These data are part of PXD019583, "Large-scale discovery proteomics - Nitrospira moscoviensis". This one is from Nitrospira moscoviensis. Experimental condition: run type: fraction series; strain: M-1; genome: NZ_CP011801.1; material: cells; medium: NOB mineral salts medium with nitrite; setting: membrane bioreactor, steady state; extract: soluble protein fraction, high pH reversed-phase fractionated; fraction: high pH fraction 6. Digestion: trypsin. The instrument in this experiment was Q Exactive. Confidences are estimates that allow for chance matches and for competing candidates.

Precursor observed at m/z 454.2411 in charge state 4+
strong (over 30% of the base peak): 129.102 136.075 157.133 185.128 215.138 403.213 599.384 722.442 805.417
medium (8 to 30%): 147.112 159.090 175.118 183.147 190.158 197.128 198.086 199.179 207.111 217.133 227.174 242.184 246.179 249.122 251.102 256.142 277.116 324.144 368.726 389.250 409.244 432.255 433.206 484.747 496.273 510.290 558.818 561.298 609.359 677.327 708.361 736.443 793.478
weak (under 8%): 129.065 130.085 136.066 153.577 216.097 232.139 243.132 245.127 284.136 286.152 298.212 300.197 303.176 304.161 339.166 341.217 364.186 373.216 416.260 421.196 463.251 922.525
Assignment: IKFEIGSAYPFEERK, probability 99%
Error: -3.2 ppm
Bond coverage: 8 of 14
Organism: Nitrospira moscoviensis
Measured neutral mass: 1812.935 Da
Peaks accounted for: 129.102: y1-H2O | 130.085: y1-NH3 | 136.075: Y immonium | 147.112: y1 | 198.086: internal-GSA-H2O | 216.097: internal-GSA | 242.184: b2 | 389.250: b3 | 403.213: y6++ | 432.255: y3 | 484.747: y7++ | 496.273: b9-H2O++ | 561.298: y4 | 708.361: y5 | 805.417: y6